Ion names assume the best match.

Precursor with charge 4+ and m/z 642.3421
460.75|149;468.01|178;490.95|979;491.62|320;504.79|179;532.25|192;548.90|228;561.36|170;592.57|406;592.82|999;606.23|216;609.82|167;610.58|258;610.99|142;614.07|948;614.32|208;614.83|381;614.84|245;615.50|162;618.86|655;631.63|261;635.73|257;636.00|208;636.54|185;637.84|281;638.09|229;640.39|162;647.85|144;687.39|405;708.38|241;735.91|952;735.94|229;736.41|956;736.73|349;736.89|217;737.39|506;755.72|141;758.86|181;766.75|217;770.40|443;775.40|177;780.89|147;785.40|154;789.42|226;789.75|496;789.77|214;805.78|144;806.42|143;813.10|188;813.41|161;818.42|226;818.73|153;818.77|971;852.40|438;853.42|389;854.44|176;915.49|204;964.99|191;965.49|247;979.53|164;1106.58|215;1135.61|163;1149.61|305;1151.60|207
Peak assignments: 504.79 is y10^2+; 618.86 is y12^2+ +DL; 687.39 is y13^2+ +H; 735.91 is y14^2+ +P; 490.95 is y14^3+; 915.49 is y17^2+ +DLM; 979.53 is y18^2+ +K; 736.73 is y20^3+ +SY; 770.40 is y21^3+ +T; 789.42 is y22^3+ +G; 818.42 is y23^3+ +S; 614.07 is y23^4+; 737.39 is b7; 852.40 is b8 +D; 965.49 is b9 +L; 1149.61 is b22^2+; 766.75 is b22^3+; 637.84 is prec-18^4+; 638.09 is prec-17^4+; 736.41 is y14^2+ isotope; 789.75 is y22^3+ isotope
Best hit: LSGTSYKDLMPHDLARAALSGLLH
How sure: firm, 99%
PTMs: none; Formula: C113H184N32O34S; Bond coverage: 13 of 23; Protein's organism: Mus musculus; Precursor neutral mass: 2565.339 Da; Stretches of unproven order: S5-Y6, D13-L14, A15-L22, L23-H24

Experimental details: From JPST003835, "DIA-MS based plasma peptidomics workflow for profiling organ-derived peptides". Source organism: Mus musculus. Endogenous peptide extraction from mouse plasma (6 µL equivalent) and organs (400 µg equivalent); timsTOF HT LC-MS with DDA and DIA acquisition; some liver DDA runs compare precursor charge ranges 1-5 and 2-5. Conditions of this sample: material: liver; extract: endogenous peptide extract. Proteolytic digestion was not part of the sample preparation. MS instrument: timsTOF HT.